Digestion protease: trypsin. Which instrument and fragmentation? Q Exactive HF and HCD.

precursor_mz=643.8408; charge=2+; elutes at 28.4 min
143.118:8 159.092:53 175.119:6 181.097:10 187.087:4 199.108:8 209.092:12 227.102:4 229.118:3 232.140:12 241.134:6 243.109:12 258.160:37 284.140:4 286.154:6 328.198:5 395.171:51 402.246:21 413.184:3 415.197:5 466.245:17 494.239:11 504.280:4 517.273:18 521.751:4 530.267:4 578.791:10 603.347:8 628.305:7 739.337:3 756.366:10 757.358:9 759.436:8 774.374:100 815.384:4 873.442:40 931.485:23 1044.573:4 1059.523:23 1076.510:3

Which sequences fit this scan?
AGNLGDGVVSIER
Conf.: 99%

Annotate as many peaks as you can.
175.119 = y1 | 504.280 = y4 | 603.347 = y5 | 759.436 = y7 | 931.485 = y9 | 466.245 = y9++ | 1044.573 = y10 | 243.109 = b3 | 286.154 = y2-H2O
Probable co-eluting peptide: EPWVEQDGLGR (2+), giving 227.102 = b2 | 232.140 = y2 | 402.246 = y4 | 413.184 = b3 | 517.273 = y5 | 774.374 = y7 | 873.442 = y8 | 1059.523 = y9